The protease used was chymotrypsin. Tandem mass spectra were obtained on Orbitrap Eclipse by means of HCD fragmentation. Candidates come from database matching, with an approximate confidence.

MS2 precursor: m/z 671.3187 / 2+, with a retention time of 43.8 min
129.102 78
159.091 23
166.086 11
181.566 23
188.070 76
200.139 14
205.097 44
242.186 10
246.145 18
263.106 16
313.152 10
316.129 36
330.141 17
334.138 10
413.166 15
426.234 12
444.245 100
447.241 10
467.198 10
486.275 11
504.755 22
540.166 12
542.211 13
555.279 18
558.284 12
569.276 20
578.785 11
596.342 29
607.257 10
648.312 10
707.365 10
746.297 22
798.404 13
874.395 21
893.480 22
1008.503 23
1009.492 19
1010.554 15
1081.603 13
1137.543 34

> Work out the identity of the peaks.
mz,ion
205.097,y1 +W
334.138,y2 +E
746.297,y6
874.395,y7 +K
596.342,b5
893.480,b8 +PAE
447.241,b8++
1008.503,b9 +D
504.755,b9++
1137.543,b10 +E
569.276,b10++
316.129,y2-H2O
413.166,internal-PAED
426.234,internal-KPAE
542.211,internal-PAEDE
159.091,immonium W

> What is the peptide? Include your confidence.
(pyro)-QDIKKPAEDEW (confidence 99%)

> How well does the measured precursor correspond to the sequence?
Expected m/z 671.3197; deviation -1.5 ppm.

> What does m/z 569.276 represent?
The m/z 569.276 peak is b10++, meaning the first 10 residues (QDIKKPAEDE), charge 2+.

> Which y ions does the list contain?
y1, y2, y6 and y7.